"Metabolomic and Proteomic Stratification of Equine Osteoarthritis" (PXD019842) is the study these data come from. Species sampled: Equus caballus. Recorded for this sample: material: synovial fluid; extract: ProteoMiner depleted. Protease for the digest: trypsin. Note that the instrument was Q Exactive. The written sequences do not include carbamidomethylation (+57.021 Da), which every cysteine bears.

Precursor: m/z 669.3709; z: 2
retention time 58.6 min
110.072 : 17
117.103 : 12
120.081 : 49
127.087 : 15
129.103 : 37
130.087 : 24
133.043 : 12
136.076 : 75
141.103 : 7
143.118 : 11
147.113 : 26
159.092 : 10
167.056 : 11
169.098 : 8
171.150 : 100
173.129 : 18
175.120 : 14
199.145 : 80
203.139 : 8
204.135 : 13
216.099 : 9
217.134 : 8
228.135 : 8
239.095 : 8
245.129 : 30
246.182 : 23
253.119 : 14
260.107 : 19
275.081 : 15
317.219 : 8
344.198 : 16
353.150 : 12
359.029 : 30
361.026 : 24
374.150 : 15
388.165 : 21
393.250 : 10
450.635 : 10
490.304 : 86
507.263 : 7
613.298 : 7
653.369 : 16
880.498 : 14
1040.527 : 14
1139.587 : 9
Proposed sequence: VVVCNLYPFVK 0.99
Elemental formula: C64H100N14O15S; Monoisotopic mass: 1336.7213 Da; Mass error: +4.4 ppm; Matched intensity: 73%; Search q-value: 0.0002; Source protein: Bifunctional purine biosynthesis protein ATIC (ATIC, F7C555); Residues: 98-108; Organism: Equus caballus; Neutral mass: 1336.727 Da
Annotation: y1 = 147.113, y2 = 246.182, y3 = 393.250, y4 = 490.304, y5 = 653.369, y7 = 880.498, y8 = 1040.527, y9 = 1139.587, b2 = 199.145, y1-18 = 129.103, y1-17 = 130.087, a2 = 171.150, int(PF-28) = 217.134, int(NL) = 228.135, int(PF) = 245.129, int(VC) = 260.107, int(CN) = 275.081, int(PFV) = 344.198, int(VCN) = 374.150, int(CNL) = 388.165, int(YPFV) = 507.263, imm(F) = 120.081, imm(C(cam)) = 133.043, imm(Y) = 136.076